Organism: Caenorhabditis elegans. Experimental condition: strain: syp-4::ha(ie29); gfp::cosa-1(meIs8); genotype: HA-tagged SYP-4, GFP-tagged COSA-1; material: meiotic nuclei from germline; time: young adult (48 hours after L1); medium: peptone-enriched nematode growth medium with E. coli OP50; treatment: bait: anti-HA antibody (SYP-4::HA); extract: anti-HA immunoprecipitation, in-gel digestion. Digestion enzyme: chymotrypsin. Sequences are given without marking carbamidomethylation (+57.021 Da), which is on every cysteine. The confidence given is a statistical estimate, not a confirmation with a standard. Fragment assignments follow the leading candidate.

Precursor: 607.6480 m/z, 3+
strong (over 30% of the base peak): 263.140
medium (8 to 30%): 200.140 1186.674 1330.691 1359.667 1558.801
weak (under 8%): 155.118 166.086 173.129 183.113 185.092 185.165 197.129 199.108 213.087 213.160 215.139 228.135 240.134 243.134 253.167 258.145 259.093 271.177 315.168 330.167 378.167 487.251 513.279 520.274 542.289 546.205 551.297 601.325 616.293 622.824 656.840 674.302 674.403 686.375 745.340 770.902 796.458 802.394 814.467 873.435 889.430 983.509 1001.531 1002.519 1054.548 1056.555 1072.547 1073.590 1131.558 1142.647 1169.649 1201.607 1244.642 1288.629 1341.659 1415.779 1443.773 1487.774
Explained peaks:
166.086 y1
183.113 b2-NH3
185.092 int. DP-CO
200.140 b2
213.087 int. DP
215.139 int. IE-CO
240.134 int. EK-H2O
243.134 int. IE
253.167 b3-H2O
258.145 int. EK
259.093 int. EE
263.140 y2
271.177 b3
330.167 int. SIE
378.167 y3
487.251 b5
601.325 b11(2+)
616.293 b6
656.840 b12-H2O(2+)
745.340 b7
770.902 b14-H2O(2+)
802.394 y7-H2O
873.435 b8
983.509 b9-H2O
1001.531 b9
1330.691 b12
1415.779 a13
1443.773 b13
1558.801 b14
Ranked matches:
1. AKASEEEKKSIELDPF 0.99
Elemental formula: C80H129N19O29
Monoisotopic mass: 1819.9204 Da
Explained intensity: 60%
Bond coverage: 12 of 15
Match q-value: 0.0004
Protein: Small ribosomal subunit protein uS7m (mrps-7, Q95Q11)
Taxon: Caenorhabditis elegans
Order not shown by the fragments: A1-K2, S4-E5, S10-I11